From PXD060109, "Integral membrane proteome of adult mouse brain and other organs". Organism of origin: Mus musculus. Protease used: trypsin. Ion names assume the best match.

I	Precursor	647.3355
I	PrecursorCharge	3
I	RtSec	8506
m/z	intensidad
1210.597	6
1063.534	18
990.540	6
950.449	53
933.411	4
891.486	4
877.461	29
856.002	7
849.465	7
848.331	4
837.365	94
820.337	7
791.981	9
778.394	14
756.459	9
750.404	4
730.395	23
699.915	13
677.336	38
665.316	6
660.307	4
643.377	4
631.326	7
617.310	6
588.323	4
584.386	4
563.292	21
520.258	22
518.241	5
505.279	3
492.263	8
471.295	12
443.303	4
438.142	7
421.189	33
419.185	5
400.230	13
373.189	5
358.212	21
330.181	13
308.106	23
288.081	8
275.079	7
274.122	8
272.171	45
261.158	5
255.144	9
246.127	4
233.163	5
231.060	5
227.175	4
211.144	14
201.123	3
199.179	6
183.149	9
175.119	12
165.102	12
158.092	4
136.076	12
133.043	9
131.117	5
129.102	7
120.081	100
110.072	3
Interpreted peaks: y1 at 175.119, y2 at 272.171, y3 at 400.230, y4 at 563.292, y5 at 677.336, y6 at 837.365, y6^2+ at 419.185, y7 at 950.449, y8 at 1063.534, y9 at 1210.597, b2 at 308.106, b3 at 421.189, b4 at 520.258, b5 at 617.310, b6 at 730.395, b7 at 877.461, b8 at 990.540, y1-17 at 158.092, y2-17 at 255.144, y5-17 at 660.307, y6-17 at 820.337, a4 at 492.263, a7 at 849.465, int PL-28 at 183.149, int LL-28 at 199.179, int PL at 211.144, int LL at 227.175, int LF-28 at 233.163, int C(+57.02)L-28 at 246.127, int LF at 261.158, int C(+57.02)L at 274.122, int C(+57.02)N at 275.079, int PLF at 358.212, int C(+57.02)LV at 373.189, int C(+57.02)NY at 438.142, int PLFL at 471.295, imm. F at 120.081, imm. C(cam) at 133.043, imm. Y at 136.076
Top candidate: FC(+57.02)LVPLFLLC(+57.02)NYQPR (confidence 99%)
Modifications: carbamidomethylation on C2 and carbamidomethylation on C10
Chemical formula: C91H138N22O21S2
Theoretical neutral mass: 1938.9848 Da
Share of listed intensity explained: 82%
Protein match: Equilibrative nucleoside transporter 3 (Slc29a3, Q99P65)
Species: Mus musculus
Residues the ladder does not order: F1-C2